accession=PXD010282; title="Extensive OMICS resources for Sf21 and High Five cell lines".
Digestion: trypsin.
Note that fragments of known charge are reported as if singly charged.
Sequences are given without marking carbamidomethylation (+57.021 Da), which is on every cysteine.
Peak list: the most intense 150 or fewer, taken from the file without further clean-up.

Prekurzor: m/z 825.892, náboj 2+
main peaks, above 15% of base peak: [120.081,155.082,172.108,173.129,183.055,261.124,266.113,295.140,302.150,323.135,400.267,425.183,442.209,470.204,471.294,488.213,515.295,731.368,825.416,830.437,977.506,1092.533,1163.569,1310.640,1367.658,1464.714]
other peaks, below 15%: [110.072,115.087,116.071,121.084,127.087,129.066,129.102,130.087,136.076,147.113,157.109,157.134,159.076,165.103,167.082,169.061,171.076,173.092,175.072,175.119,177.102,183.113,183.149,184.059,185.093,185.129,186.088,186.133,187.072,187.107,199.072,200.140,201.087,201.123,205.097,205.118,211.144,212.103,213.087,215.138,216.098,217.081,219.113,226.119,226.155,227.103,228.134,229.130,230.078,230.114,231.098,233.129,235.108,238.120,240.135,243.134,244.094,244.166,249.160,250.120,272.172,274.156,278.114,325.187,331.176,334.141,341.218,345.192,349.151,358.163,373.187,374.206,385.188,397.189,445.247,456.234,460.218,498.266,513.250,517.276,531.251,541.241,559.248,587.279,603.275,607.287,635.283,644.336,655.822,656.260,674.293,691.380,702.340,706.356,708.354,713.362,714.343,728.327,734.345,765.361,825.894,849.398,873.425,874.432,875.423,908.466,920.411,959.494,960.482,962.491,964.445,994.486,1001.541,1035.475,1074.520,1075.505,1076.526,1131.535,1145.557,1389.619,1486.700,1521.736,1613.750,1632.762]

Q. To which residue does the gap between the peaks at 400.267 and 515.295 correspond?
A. It works out to 115.028, which fits aspartate (D) (residue mass 115.027).

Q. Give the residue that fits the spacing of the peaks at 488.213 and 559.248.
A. The gap is 71.035, which matches alanine (A), residue mass 71.037.

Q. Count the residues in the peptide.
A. Residue count: 15.

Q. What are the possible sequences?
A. EGPGFADFVSEDRPK
Est. probability: 0.99

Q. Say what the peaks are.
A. y10 1163.569 | y9 1092.533 | y8 977.506 | y6 731.368 | b4-H2O 323.135 | y7 830.437 | Imm-F 120.081 | y3 400.267 | b5 488.213 | b5-H2O 470.204 | y13 1464.714 | GP internal 155.082 | b3-H2O 266.113 | y11 1310.640 | y12 1367.658 | y4 515.295 | PGF internal 302.150 | y1-H2O 129.102 | GPG internal 212.103 | y5 644.336 | y2 244.166 | b6-H2O 541.241 | FAD internal 334.141 | y10-H2O 1145.557 | PGFA internal 373.187 | y1 147.113 | a5 460.218 | y9-NH3 1075.505 | y14 1521.736 | b9 920.411 | GP-CO internal 127.087 | b2 187.072 | y6-NH3 714.343 | FA internal 219.113 | b2-H2O 169.061 | y8-NH3 960.482 | y1-NH3 130.087 | y9-H2O 1074.520 | y2-H2O 226.155 | y6-H2O 713.362 | Imm-F isotope 121.084 | PGFADF internal 635.283 | GF internal 205.097 | y4-NH3 498.266 | GF-CO internal 177.102 | precursor++ 825.894 | b6 559.248 | a2 159.076 | y11++ 655.822 | y8-H2O 959.494 | VS internal 187.107 | SE-H2O internal 199.072 | SE internal 217.081 | b13-H2O 1389.619

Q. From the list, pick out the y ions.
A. y1, y2, y3, y4, y5, y6, y7, y8, y9, y10, y11, y12, y13 and y14.

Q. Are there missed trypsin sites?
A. None present.